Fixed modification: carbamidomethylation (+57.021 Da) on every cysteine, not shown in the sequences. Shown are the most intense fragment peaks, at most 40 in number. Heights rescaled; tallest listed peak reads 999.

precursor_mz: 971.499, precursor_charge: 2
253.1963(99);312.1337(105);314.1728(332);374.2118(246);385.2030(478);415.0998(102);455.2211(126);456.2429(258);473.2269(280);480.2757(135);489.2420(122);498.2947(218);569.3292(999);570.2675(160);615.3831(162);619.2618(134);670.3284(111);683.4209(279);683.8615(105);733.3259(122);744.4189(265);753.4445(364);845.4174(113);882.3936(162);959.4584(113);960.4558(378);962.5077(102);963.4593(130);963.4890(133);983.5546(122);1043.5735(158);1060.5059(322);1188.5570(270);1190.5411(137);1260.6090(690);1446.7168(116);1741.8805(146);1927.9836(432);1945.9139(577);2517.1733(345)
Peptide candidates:
  EAIALAIAQTNNELDAQR as its M+1 isotope	0.85
Formula: C81H137N25O30
Calculated mass: 1939.9963 Da
Explained intensity: 43%
Cleavages seen: 10 of 17
Protein match: Tektin-2 (Tekt2, Q922G7)
Organism: Mus musculus
Order not shown by the fragments: E1-I3, I7-A8, N12-L14, A16-R18
Peak assignments: 374.2118: y3 +AQR, 489.2420: y4 +D, 845.4174: y7 +NEL, 959.4584: y8 +N, 1060.5059: y9 +T, 1188.5570: y10 +Q, 314.1728: b3 +EAI, 385.2030: b4 +A, 498.2947: b5 +L, 569.3292: b6 +A, 753.4445: b8 +IA, 480.2757: b5-H2O, 962.5077: p-NH3^2, 960.4558: y8 iso1

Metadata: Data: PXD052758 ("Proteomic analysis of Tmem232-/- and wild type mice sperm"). The sample derives from Mus musculus. Sample details: material: sperm from caudal epididymis; time: 8 weeks old; multiplexed genotypes: Tmem232 knockout and wild type. Proteins were subjected to digestion with trypsin. Acquired on timsTOF Pro. Fragments with a clear isotope pattern were recalculated as singly charged ions.